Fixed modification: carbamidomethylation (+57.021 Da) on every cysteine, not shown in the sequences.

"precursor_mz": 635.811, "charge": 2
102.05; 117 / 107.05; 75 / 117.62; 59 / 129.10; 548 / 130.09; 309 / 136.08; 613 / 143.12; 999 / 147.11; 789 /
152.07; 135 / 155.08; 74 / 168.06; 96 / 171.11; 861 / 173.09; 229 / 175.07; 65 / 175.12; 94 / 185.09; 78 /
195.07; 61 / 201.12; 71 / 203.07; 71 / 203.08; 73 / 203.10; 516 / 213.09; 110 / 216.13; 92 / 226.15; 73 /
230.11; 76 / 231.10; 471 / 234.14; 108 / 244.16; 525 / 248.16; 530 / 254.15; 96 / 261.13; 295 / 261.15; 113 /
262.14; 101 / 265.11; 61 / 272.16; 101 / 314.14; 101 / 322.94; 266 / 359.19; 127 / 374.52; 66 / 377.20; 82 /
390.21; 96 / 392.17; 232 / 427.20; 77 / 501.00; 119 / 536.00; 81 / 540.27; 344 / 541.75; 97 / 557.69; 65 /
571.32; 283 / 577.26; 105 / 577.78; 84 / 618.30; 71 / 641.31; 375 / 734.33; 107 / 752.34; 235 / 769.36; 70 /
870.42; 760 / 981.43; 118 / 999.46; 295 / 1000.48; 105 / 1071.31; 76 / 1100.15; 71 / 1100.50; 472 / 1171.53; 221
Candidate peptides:
* VATETQTYETK | firm, 99%
Elemental formula: C54H87N13O22 | Share of listed intensity explained: 74% | Bonds covered: 10 of 10 | Source protein: Signal transduction protein MDG1 (MDG1, P53885) | Protein positions: 304-314 | Stretches of unproven order: none
Assignments:
- E immonium, 102.05
- y1-H2O, 129.10
- y1-NH3, 130.09
- Y immonium, 136.08
- a2, 143.12
- y1, 147.11
- int(AT-H2O), 155.08
- b2, 171.11
- int(AT), 173.09
- int(TE-CO), 203.10
- int(TE-H2O), 213.09
- int(TQ), 230.11
- int(TE), 231.10
- a3, 244.16
- y2, 248.16
- b3-H2O, 254.15
- b3, 272.16
- y3-H2O, 359.19
- y3, 377.20
- y7-NH3^2, 427.20
- y4, 540.27
- y9-H2O^2, 541.75
- y10-H2O^2, 577.26
- y5, 641.31
- y6-NH3, 752.34
- y6, 769.36
- y7, 870.42
- y8, 999.46
- y9, 1100.50
- y10, 1171.53

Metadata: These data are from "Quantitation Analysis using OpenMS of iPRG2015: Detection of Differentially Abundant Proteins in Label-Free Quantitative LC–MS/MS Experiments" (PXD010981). Origin (species): Saccharomyces cerevisiae. The sample: strain: S288c (ATCC 204508); material: tryptic digest of whole cells with spiked-in protein digests; spike-in mixture: sample 1. Proteins were digested with trypsin. How were the spectra acquired? On Q Exactive, using HCD.